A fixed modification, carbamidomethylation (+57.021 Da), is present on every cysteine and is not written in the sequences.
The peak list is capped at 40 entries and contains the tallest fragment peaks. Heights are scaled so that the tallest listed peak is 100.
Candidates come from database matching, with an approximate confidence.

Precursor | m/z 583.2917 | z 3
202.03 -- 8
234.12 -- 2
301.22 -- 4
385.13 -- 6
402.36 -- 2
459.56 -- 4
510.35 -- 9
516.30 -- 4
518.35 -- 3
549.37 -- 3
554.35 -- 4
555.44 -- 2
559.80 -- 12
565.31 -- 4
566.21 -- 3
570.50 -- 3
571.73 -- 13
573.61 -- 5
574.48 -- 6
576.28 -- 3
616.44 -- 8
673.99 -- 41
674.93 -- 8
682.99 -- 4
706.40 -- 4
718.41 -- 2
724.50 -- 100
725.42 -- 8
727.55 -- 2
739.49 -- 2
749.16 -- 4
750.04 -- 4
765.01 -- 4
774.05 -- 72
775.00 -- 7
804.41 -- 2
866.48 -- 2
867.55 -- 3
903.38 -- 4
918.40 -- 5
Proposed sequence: SNVTDLVSQMDPTGKR [90%]
Molecular formula: C71H122N22O27S
Mass error: -2.2 ppm
Matched intensity: 68%
Bonds covered: 7 of 15
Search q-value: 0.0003
Residues whose order the peaks leave open: S1-N2, S8-Q9, M10-R16
Labelled peaks:
- 804.41: y7
- 510.35: y9++
- 559.80: y10++
- 616.44: y11++
- 673.99: y12++
- 724.50: y13++
- 774.05: y14++
- 202.03: b2
- 301.22: b3
- 402.36: b4
- 385.13: b4-NH3

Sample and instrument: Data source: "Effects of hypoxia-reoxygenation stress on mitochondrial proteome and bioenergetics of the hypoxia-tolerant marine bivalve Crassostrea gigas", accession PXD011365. The sample was prepared from Magallana gigas. Conditions of this sample: material: gill mitochondria; extract: phosphoprotein-enriched mitochondrial proteins. Protease for the digest: trypsin. Fragment m/z values are accurate only to about 0.5.